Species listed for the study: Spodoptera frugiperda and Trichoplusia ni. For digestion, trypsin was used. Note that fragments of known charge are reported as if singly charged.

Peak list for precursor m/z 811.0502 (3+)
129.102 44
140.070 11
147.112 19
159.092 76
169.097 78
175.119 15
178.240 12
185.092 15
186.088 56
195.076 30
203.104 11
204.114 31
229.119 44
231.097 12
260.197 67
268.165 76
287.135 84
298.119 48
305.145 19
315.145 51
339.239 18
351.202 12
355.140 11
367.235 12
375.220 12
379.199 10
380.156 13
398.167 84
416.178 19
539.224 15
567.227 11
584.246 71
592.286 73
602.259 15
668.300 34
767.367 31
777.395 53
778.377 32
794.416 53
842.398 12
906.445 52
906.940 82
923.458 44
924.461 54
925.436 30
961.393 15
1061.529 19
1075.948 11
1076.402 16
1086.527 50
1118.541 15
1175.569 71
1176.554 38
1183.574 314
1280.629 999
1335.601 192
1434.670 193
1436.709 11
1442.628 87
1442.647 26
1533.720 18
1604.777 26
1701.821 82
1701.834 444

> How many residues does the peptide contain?
The peptide has 22 residues.

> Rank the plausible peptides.
#1 ETGQWQPAVVC(+57.02)GGHFSSVEDLK: confident, 99%

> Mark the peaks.
y1-H2O (129.102), y1 (147.112), imm. W (159.092), a2 (203.104), b2 (231.097), y2 (260.197), int. PAV (268.165), int. TGQ (287.135), int. PAVV (367.235), y3 (375.220), b4-H2O (398.167), b4 (416.178), b5-H2O (584.246), b5 (602.259), y12++ (668.300), y14++ (767.367), y7 (777.395), y16-H2O++ (842.398), y8-H2O (906.445), y17-NH3++ (906.940), y8 (924.461), y9 (1061.529), y10 (1118.541), y11 (1175.569), y12 (1335.601), y13 (1434.670), y14 (1533.720), y15 (1604.777), y16 (1701.821)